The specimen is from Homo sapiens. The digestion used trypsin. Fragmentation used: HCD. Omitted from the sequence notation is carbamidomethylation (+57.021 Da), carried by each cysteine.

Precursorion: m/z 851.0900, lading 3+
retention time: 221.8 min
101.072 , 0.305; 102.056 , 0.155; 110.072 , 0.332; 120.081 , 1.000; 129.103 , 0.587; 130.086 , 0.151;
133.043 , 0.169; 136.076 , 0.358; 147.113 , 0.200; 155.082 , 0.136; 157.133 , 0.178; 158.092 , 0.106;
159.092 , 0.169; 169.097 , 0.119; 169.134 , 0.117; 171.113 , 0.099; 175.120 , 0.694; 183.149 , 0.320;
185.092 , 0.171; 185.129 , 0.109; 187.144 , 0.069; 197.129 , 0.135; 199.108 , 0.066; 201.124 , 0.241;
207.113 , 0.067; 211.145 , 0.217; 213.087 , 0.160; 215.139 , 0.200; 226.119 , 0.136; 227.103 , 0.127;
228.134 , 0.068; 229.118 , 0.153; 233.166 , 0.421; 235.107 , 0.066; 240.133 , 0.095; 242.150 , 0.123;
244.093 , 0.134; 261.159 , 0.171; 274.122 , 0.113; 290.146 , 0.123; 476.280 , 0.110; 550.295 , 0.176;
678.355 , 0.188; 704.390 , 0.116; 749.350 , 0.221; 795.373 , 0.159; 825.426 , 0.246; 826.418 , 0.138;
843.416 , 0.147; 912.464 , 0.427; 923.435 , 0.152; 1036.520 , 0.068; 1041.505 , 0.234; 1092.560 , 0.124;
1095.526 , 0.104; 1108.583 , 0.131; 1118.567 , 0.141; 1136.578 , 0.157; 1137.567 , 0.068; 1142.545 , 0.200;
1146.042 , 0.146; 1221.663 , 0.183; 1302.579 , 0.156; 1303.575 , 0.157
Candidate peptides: {"IFTWRFPSTICTESFQFLDR": 0.99}
Molecular formula: C119H171N29O32S
Monoisotopic mass: 2550.2366 Da
Species: Homo sapiens
Neutral mass: 2550.248 Da
Residues whose order the peaks leave open: I1-F2, W4-R5, F6-T9, F17-L18
Peak labels: 120.081 is imm F; 175.120 is y1; 912.464 is y7; 233.166 is a2; 101.072 is imm Q; 825.426 is y6; 201.124 is internal LD-CO; 1041.505 is y8; 215.139 is internal TI; 1142.545 is y9; 678.355 is y5; 550.295 is y4; 185.092 is internal PS; 261.159 is b2; 133.043 is imm C(cam); 159.092 is imm W; 1303.575 is y10 isotope; 1136.578 is b9; 1302.579 is y10; 102.056 is imm E; 229.118 is internal LD; 1146.042 is y18²⁺; 1118.567 is b9-H2O; 197.129 is internal TI-H2O; 290.146 is y2; 704.390 is b5; 274.122 is internal IC; 158.092 is y1-NH3; 1095.526 is y17²⁺; 187.144 is internal TI-CO; 207.113 is internal SF-CO; 235.107 is internal SF